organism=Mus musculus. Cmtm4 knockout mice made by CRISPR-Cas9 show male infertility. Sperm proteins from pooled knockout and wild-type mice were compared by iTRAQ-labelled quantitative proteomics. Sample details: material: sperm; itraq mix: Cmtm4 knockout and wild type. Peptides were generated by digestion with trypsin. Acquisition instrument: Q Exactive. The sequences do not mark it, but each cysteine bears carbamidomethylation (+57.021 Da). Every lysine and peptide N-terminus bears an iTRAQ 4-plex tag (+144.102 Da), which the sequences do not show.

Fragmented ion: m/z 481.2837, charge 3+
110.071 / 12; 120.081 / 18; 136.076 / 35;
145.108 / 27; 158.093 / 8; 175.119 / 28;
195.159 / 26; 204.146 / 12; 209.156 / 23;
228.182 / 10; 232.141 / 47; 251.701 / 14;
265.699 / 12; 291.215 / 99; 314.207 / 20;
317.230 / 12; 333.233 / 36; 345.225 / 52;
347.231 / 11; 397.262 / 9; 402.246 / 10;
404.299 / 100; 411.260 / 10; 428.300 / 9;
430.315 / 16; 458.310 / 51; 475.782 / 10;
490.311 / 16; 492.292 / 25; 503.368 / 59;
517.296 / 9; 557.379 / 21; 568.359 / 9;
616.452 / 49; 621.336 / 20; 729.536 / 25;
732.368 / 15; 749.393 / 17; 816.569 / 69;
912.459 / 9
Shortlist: {"KLYQEFGIR": "confident, 99%"}
PTMs: only the fixed ones | Precursor mass error: -2.8 ppm | Explained intensity: 30% | Bond coverage: 7 of 8 | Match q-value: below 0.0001 | From protein: Mitochondrial carnitine/acylcarnitine carrier protein (Slc25a20, Q9Z2Z6) | Residues: 158-166 | Neutral mass: 1440.829 Da | Residues whose order the peaks leave open: G7-I8
Interpreted peaks: y1 at 175.119; y3 at 345.225; y4 at 492.292; y5 at 621.336; y6 at 749.393; y7 at 912.459; b1 2+ at 209.156; b2 2+ at 265.699; b3 2+ at 347.231; b4 2+ at 411.260; b5 2+ at 475.782; y1-NH3 at 158.093; y6-NH3 at 732.368; immonium F at 120.081; immonium Y at 136.076; whole tag at 145.108